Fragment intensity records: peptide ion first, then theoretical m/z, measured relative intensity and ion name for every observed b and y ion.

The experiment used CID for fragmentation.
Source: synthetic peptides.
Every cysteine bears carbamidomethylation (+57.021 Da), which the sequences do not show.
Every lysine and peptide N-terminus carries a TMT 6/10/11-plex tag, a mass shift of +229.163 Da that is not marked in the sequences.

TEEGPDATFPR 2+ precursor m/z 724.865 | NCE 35
m/z=272.172 i=4 ann=y2
m/z=331.218 i=5 ann=b1
m/z=402.206 i=3 ann=y7++
m/z=419.240 i=2 ann=y3
m/z=460.260 i=15 ann=b2
m/z=520.288 i=2 ann=y4
m/z=589.303 i=26 ann=b3
m/z=591.325 i=100 ann=y5
m/z=646.325 i=9 ann=b4
m/z=706.352 i=2 ann=y6
m/z=743.377 i=1 ann=b5
m/z=803.405 i=5 ann=y7
m/z=858.404 i=92 ann=b6
m/z=860.426 i=31 ann=y8
m/z=929.441 i=5 ann=b7
m/z=989.469 i=11 ann=y9
m/z=1030.489 i=7 ann=b8
m/z=1118.511 i=6 ann=y10
m/z=1177.557 i=10 ann=b9
m/z=1274.610 i=3 ann=b10

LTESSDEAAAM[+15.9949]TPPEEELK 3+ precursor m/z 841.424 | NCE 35
m/z=343.254 i=4 ann=b1
m/z=376.276 i=28 ann=y1
m/z=444.302 i=2 ann=b2
m/z=487.274 i=7 ann=y6++
m/z=489.360 i=15 ann=y2
m/z=535.800 i=83 ann=y7++
m/z=573.345 i=9 ann=b3
m/z=586.324 i=26 ann=y8++
m/z=618.402 i=15 ann=y3
m/z=659.842 i=11 ann=y9++
m/z=660.377 i=7 ann=b4
m/z=695.360 i=17 ann=y10++
m/z=730.879 i=13 ann=y11++
m/z=747.445 i=19 ann=y4
m/z=766.397 i=28 ann=y12++
m/z=830.919 i=4 ann=y13++
m/z=862.436 i=7 ann=b6
m/z=876.488 i=4 ann=y5
m/z=888.432 i=4 ann=y14++
m/z=931.948 i=4 ann=y15++
m/z=973.540 i=41 ann=y6
m/z=975.464 i=11 ann=y16++
m/z=991.478 i=9 ann=b7
m/z=1039.985 i=2 ann=y17++
m/z=1062.515 i=20 ann=b8
m/z=1070.593 i=100 ann=y7
m/z=1090.509 i=2 ann=y18++
m/z=1133.552 i=39 ann=b9
m/z=1171.641 i=17 ann=y8
m/z=1204.589 i=37 ann=b10
m/z=1318.676 i=6 ann=y9
m/z=1351.625 i=9 ann=b11
m/z=1389.713 i=2 ann=y10
m/z=1452.673 i=28 ann=b12

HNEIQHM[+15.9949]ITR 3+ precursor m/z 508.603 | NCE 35
m/z=175.119 i=15 ann=y1
m/z=241.140 i=8 ann=b2++
m/z=276.167 i=8 ann=y2
m/z=305.661 i=100 ann=b3++
m/z=337.176 i=31 ann=y5++
m/z=362.203 i=46 ann=b4++
m/z=367.229 i=15 ann=b1
m/z=389.251 i=23 ann=y3
m/z=426.232 i=69 ann=b5++
m/z=457.747 i=38 ann=y7++
m/z=481.272 i=69 ann=b2
m/z=494.762 i=38 ann=b6++
m/z=536.286 i=38 ann=y4
m/z=568.279 i=23 ann=b7++
m/z=610.315 i=62 ann=b3
m/z=624.821 i=15 ann=b8++
m/z=673.345 i=54 ann=y5
m/z=675.345 i=15 ann=b9++
m/z=723.399 i=31 ann=b4
m/z=801.404 i=38 ann=y6
m/z=851.457 i=31 ann=b5

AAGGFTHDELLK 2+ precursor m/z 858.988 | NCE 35
m/z=301.207 i=13 ann=b1
m/z=372.244 i=14 ann=b2
m/z=376.276 i=47 ann=y1
m/z=429.266 i=9 ann=b3
m/z=486.287 i=14 ann=b4
m/z=489.360 i=29 ann=y2
m/z=492.290 i=2 ann=y6++
m/z=493.748 i=4 ann=b8++
m/z=558.270 i=13 ann=b9++
m/z=602.444 i=38 ann=y3
m/z=614.812 i=13 ann=b10++
m/z=616.348 i=3 ann=y8++
m/z=633.356 i=27 ann=b5
m/z=644.859 i=1 ann=y9++
m/z=671.354 i=4 ann=b11++
m/z=673.369 i=4 ann=y10++
m/z=708.888 i=26 ann=y11++
m/z=731.486 i=97 ann=y4
m/z=734.403 i=29 ann=b6
m/z=846.513 i=22 ann=y5
m/z=871.462 i=10 ann=b7
m/z=983.572 i=30 ann=y6
m/z=986.489 i=100 ann=b8
m/z=1084.620 i=27 ann=y7
m/z=1115.532 i=25 ann=b9
m/z=1228.616 i=26 ann=b10
m/z=1231.688 i=8 ann=y8
m/z=1288.710 i=9 ann=y9
m/z=1341.700 i=36 ann=b11
m/z=1345.731 i=20 ann=y10
m/z=1416.768 i=19 ann=y11

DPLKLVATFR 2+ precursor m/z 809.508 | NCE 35
m/z=345.197 i=5 ann=b1
m/z=494.272 i=1 ann=y4
m/z=532.345 i=1 ann=y7++
m/z=562.876 i=1 ann=b6++
m/z=593.341 i=1 ann=y5
m/z=598.394 i=1 ann=b7++
m/z=637.413 i=100 ann=y9++
m/z=648.918 i=2 ann=b8++
m/z=706.425 i=2 ann=y6
m/z=722.452 i=1 ann=b9++
m/z=912.592 i=1 ann=b4
m/z=1025.676 i=1 ann=b5
m/z=1124.744 i=1 ann=b6
m/z=1273.819 i=9 ann=y9

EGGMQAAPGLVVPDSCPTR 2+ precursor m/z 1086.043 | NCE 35
m/z=359.213 i=7 ann=b1
m/z=416.234 i=3 ann=b2
m/z=473.256 i=12 ann=b3
m/z=600.806 i=2 ann=y11++
m/z=604.296 i=12 ann=b4
m/z=620.282 i=77 ann=y5
m/z=732.355 i=38 ann=b5
m/z=735.309 i=2 ann=y6
m/z=803.392 i=62 ann=b6
m/z=832.362 i=63 ann=y7
m/z=874.429 i=97 ann=b7
m/z=906.940 i=5 ann=y18++
m/z=931.430 i=24 ann=y8
m/z=971.482 i=11 ann=b8
m/z=1028.503 i=12 ann=b9
m/z=1030.499 i=13 ann=y9
m/z=1141.587 i=22 ann=b10
m/z=1143.583 i=8 ann=y10
m/z=1200.604 i=8 ann=y11
m/z=1240.656 i=29 ann=b11
m/z=1297.657 i=100 ann=y12
m/z=1339.724 i=40 ann=b12
m/z=1368.694 i=33 ann=y13
m/z=1439.731 i=16 ann=y14
m/z=1551.804 i=43 ann=b14
m/z=1567.790 i=4 ann=y15
m/z=1638.836 i=1 ann=b15
m/z=1698.830 i=3 ann=y16
m/z=1755.852 i=2 ann=y17
m/z=1798.867 i=2 ann=b16
m/z=1812.873 i=7 ann=y18
m/z=1996.967 i=4 ann=b18

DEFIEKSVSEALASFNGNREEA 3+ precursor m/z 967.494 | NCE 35
m/z=345.197 i=16 ann=b1
m/z=474.240 i=13 ann=b2
m/z=504.241 i=2 ann=y4
m/z=604.289 i=1 ann=y11++
m/z=610.850 i=22 ann=b6++
m/z=618.284 i=2 ann=y5
m/z=621.308 i=15 ann=b3
m/z=639.807 i=8 ann=y12++
m/z=654.366 i=35 ann=b7++
m/z=675.306 i=13 ann=y6
m/z=704.329 i=40 ann=y13++
m/z=734.392 i=13 ann=b4
m/z=747.845 i=31 ann=y14++
m/z=789.349 i=18 ann=y7
m/z=797.379 i=10 ann=y15++
m/z=811.938 i=62 ann=b10++
m/z=840.895 i=6 ann=y16++
m/z=847.456 i=94 ann=b11++
m/z=863.435 i=26 ann=b5
m/z=903.998 i=100 ann=b12++
m/z=936.417 i=28 ann=y8
m/z=939.517 i=67 ann=b13++
m/z=983.033 i=15 ann=b14++
m/z=1019.524 i=34 ann=y17++
m/z=1023.449 i=52 ann=y9
m/z=1056.567 i=3 ann=b15++
m/z=1084.045 i=16 ann=y18++
m/z=1094.486 i=48 ann=y10
m/z=1113.588 i=16 ann=b16++
m/z=1140.587 i=10 ann=y19++
m/z=1142.099 i=6 ann=b17++
m/z=1199.121 i=4 ann=b18++
m/z=1207.570 i=26 ann=y11
m/z=1214.121 i=25 ann=y20++
m/z=1220.693 i=7 ann=b6
m/z=1277.171 i=6 ann=b19++
m/z=1278.607 i=61 ann=y12
m/z=1307.725 i=2 ann=b7
m/z=1341.692 i=2 ann=b20++
m/z=1406.214 i=1 ann=b21++
m/z=1406.793 i=2 ann=b8
m/z=1407.650 i=10 ann=y13
m/z=1493.825 i=1 ann=b9
m/z=1494.682 i=25 ann=y14
m/z=1593.750 i=6 ann=y15
m/z=1622.868 i=1 ann=b10
m/z=1680.782 i=6 ann=y16
m/z=1693.905 i=1 ann=b11

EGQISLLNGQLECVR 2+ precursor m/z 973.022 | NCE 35
m/z=359.213 i=33 ann=b1
m/z=416.234 i=18 ann=b2
m/z=434.218 i=23 ann=y3
m/z=488.237 i=3 ann=y8++
m/z=544.293 i=88 ann=b3
m/z=544.779 i=17 ann=y9++
m/z=563.261 i=10 ann=y4
m/z=601.322 i=7 ann=y10++
m/z=657.377 i=55 ann=b4
m/z=676.345 i=13 ann=y5
m/z=701.380 i=5 ann=y12++
m/z=744.409 i=70 ann=b5
m/z=765.409 i=3 ann=y13++
m/z=793.920 i=5 ann=y14++
m/z=804.403 i=10 ann=y6
m/z=857.493 i=85 ann=b6
m/z=861.425 i=52 ann=y7
m/z=975.468 i=2 ann=y8
m/z=1084.620 i=35 ann=b8
m/z=1088.552 i=60 ann=y9
m/z=1141.641 i=10 ann=b9
m/z=1201.636 i=38 ann=y10
m/z=1269.700 i=27 ann=b10
m/z=1288.668 i=100 ann=y11
m/z=1382.784 i=13 ann=b11
m/z=1401.752 i=37 ann=y12
m/z=1511.827 i=23 ann=b12
m/z=1529.810 i=8 ann=y13
m/z=1586.832 i=37 ann=y14
m/z=1671.857 i=5 ann=b13
m/z=1770.926 i=17 ann=b14

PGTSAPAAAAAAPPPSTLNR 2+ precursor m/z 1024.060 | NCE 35
m/z=384.244 i=2 ann=b2
m/z=402.246 i=2 ann=y3
m/z=485.292 i=7 ann=b3
m/z=503.294 i=2 ann=y4
m/z=547.801 i=1 ann=y11++
m/z=572.324 i=18 ann=b4
m/z=590.326 i=1 ann=y5
m/z=618.838 i=2 ann=y13++
m/z=643.361 i=29 ann=b5
m/z=687.378 i=6 ann=y6
m/z=702.883 i=1 ann=y15++
m/z=738.402 i=1 ann=y16++
m/z=740.414 i=4 ann=b6
m/z=781.918 i=3 ann=y17++
m/z=784.431 i=12 ann=y7
m/z=811.451 i=9 ann=b7
m/z=832.442 i=4 ann=y18++
m/z=860.952 i=3 ann=y19++
m/z=881.484 i=100 ann=y8
m/z=882.488 i=38 ann=b8
m/z=952.521 i=22 ann=y9
m/z=953.525 i=26 ann=b9
m/z=1094.595 i=17 ann=y11
m/z=1095.600 i=34 ann=b11
m/z=1165.632 i=19 ann=y12
m/z=1166.637 i=81 ann=b12
m/z=1236.670 i=9 ann=y13
m/z=1263.689 i=5 ann=b13
m/z=1307.707 i=5 ann=y14
m/z=1360.742 i=3 ann=b14
m/z=1404.759 i=58 ann=y15
m/z=1457.795 i=10 ann=b15
m/z=1475.797 i=11 ann=y16
m/z=1562.828 i=8 ann=y17
m/z=1645.875 i=2 ann=b17
m/z=1663.876 i=2 ann=y18
m/z=1720.898 i=2 ann=y19
m/z=1873.002 i=4 ann=b19

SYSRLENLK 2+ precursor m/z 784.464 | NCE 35
m/z=317.202 i=9 ann=b1
m/z=376.276 i=69 ann=y1
m/z=480.266 i=9 ann=b2
m/z=483.266 i=9 ann=b6++
m/z=489.360 i=29 ann=y2
m/z=501.319 i=5 ann=y6++
m/z=540.288 i=13 ann=b7++
m/z=544.835 i=9 ann=y7++
m/z=567.298 i=11 ann=b3
m/z=596.830 i=16 ann=b8++
m/z=603.403 i=100 ann=y3
m/z=626.367 i=16 ann=y8++
m/z=723.399 i=33 ann=b4
m/z=732.445 i=29 ann=y4
m/z=836.483 i=11 ann=b5
m/z=845.529 i=45 ann=y5
m/z=965.525 i=95 ann=b6
m/z=1001.630 i=7 ann=y6
m/z=1079.568 i=29 ann=b7
m/z=1088.662 i=11 ann=y7
m/z=1192.652 i=49 ann=b8
m/z=1251.726 i=11 ann=y8

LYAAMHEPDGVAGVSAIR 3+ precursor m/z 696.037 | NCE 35
m/z=446.272 i=4 ann=y4
m/z=458.749 i=37 ann=b6++
m/z=521.288 i=8 ann=y11++
m/z=523.271 i=100 ann=b7++
m/z=545.341 i=1 ann=y5
m/z=571.797 i=3 ann=b8++
m/z=577.355 i=2 ann=b3
m/z=602.362 i=9 ann=y6
m/z=629.310 i=12 ann=b9++
m/z=648.392 i=13 ann=b4
m/z=654.339 i=6 ann=y13++
m/z=657.821 i=5 ann=b10++
m/z=673.399 i=17 ann=y7
m/z=707.355 i=5 ann=b11++
m/z=742.874 i=7 ann=b12++
m/z=771.385 i=2 ann=b13++
m/z=772.468 i=2 ann=y8
m/z=779.432 i=40 ann=b5
m/z=820.919 i=3 ann=b14++
m/z=829.489 i=13 ann=y9
m/z=899.953 i=1 ann=b16++
m/z=916.491 i=5 ann=b6
m/z=944.516 i=3 ann=y10
m/z=956.495 i=2 ann=b17++
m/z=1041.569 i=67 ann=y11
m/z=1045.534 i=11 ann=b7
m/z=1170.611 i=4 ann=y12

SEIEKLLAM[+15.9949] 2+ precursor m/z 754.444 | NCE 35
m/z=446.245 i=6 ann=b2
m/z=523.318 i=12 ann=b5++
m/z=579.860 i=41 ann=b6++
m/z=636.402 i=88 ann=b7++
m/z=671.921 i=100 ann=b8++
m/z=688.371 i=12 ann=b4
m/z=820.516 i=6 ann=y5

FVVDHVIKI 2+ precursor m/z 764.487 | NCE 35
m/z=377.239 i=16 ann=b1
m/z=463.768 i=1 ann=b6++
m/z=476.307 i=20 ann=b2
m/z=477.303 i=4 ann=y6++
m/z=489.360 i=23 ann=y2
m/z=575.375 i=20 ann=b3
m/z=576.371 i=6 ann=y8++
m/z=602.444 i=30 ann=y3
m/z=690.402 i=100 ann=b4
m/z=698.939 i=81 ann=b8++
m/z=701.512 i=16 ann=y4
m/z=827.461 i=17 ann=b5
m/z=838.571 i=84 ann=y5
m/z=926.530 i=20 ann=b6
m/z=953.598 i=19 ann=y6
m/z=1039.614 i=14 ann=b7
m/z=1052.667 i=19 ann=y7
m/z=1151.735 i=11 ann=y8

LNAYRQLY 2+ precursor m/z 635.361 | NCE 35
m/z=182.081 i=1 ann=y1
m/z=295.165 i=3 ann=y2
m/z=343.254 i=12 ann=b1
m/z=423.224 i=8 ann=y3
m/z=424.253 i=45 ann=b5++
m/z=457.297 i=13 ann=b2
m/z=488.282 i=43 ann=b6++
m/z=528.334 i=27 ann=b3
m/z=544.824 i=100 ann=b7++
m/z=579.325 i=7 ann=y4
m/z=691.398 i=24 ann=b4
m/z=742.388 i=9 ann=y5
m/z=813.425 i=10 ann=y6
m/z=847.499 i=10 ann=b5
m/z=927.468 i=35 ann=y7
m/z=975.557 i=2 ann=b6
m/z=1088.641 i=2 ann=b7